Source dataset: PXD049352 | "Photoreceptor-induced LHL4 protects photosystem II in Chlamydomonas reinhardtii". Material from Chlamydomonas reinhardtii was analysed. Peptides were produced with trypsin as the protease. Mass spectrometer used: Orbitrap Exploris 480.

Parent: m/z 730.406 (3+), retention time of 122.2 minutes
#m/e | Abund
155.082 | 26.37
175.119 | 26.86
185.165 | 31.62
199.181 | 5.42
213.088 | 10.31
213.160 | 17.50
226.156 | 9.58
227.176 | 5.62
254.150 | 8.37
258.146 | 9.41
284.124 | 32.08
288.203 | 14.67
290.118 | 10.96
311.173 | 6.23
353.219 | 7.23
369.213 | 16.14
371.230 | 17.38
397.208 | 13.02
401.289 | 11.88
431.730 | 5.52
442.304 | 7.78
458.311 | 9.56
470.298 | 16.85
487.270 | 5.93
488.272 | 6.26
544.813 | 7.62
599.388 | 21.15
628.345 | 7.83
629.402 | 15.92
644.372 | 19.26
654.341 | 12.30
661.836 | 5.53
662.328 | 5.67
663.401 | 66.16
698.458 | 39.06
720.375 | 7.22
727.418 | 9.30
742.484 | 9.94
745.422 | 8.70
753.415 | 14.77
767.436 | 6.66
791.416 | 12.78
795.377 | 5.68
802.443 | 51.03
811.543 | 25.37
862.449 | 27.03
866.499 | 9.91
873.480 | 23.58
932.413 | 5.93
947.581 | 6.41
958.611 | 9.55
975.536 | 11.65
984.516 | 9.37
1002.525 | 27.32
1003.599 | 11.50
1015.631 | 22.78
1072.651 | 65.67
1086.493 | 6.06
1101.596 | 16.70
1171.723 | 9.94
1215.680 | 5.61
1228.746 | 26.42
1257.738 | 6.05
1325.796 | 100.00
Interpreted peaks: 175.12 [y1 +R], 288.20 [y2 +I], 401.29 [y3 +I], 458.31 [y4 +G], 644.37 [y6 +GE], 745.42 [y7 +T], 802.44 [y8 +G], 873.48 [y9 +A], 1002.53 [y10 +E], 1101.60 [y11 +V], 290.12 [b3 +AAM(+15.99)], 720.38 [b7], 791.42 [b8 +A], 862.45 [b9 +A], 975.54 [b10 +I], 727.42 [y7-18], 984.52 [y10-18]
Best match: AAM(+15.99)LGFLAAILVEAGTGEGIIR
Confidence: very strong, 99%
Elemental formula: C98H165N25O29S | Monoisotopic mass: 2188.1926 Da | Share of listed intensity explained: 27% | Bond coverage: 15 of 21 | Protein match: Lhc-like protein Lhl4 (Lhl4, Q5W9T0) | Species: Chlamydomonas reinhardtii | Observed mass: 2188.196 Da